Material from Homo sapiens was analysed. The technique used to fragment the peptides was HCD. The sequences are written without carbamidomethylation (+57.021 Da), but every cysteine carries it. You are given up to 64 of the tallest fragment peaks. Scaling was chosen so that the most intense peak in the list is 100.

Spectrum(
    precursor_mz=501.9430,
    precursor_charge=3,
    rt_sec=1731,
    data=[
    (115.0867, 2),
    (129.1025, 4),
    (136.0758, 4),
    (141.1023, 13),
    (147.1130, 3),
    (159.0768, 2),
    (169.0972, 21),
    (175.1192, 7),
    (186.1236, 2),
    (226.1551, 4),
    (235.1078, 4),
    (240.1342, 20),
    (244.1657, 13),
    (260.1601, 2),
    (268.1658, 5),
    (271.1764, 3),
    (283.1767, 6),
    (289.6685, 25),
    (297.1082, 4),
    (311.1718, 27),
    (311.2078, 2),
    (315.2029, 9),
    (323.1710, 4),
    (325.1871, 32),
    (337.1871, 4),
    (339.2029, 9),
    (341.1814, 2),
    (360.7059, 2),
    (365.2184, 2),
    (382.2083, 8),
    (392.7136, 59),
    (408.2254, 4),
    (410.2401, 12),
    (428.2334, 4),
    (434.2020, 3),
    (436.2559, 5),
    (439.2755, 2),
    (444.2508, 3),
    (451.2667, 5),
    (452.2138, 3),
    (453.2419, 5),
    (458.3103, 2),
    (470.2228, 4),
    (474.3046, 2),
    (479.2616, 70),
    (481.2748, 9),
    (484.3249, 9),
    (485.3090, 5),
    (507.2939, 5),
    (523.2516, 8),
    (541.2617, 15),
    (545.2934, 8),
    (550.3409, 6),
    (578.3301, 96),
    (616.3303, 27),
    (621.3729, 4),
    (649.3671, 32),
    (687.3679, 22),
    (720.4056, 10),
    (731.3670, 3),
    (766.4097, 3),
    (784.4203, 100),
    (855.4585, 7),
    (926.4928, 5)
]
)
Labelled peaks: y1 (147.1130), y2 (244.1657), y3 (315.2029), y5 (545.2934), y6 (616.3303), y7 (687.3679), y8 (784.4203), y8++ (392.7136), y9 (855.4585), y9++ (428.2334), y10 (926.4928), b2 (169.0972), b3 (240.1342), b4 (311.1718), b5 (408.2254), b6 (479.2616), b7 (578.3301), b8 (649.3671), b9 (720.4056), y1-H2O (129.1025), y2-H2O (226.1551), y8-H2O (766.4097), a2 (141.1023), a4 (283.1767), a6 (451.2667), a8 (621.3729), int. PAV (268.1658), int. APAV (339.2029), int. PAAT (341.1814), int. PAVAA (410.2401), int. PAATE (470.2228), int. PAVAAP (507.2939), int. PAATEA (541.2617)
Call: PAAAPAVAAPAATEAPK [99%]
Calculated monoisotopic mass: 1502.8093 Da
Explained intensity: 78%
Backbone bonds with an ion: 14 of 16
Source protein: Spliceosome associated factor 3, U4/U6 recycling protein (SART3, Q15020)
Organism: Homo sapiens
Stretches of unproven order: P1-A2, T13-E14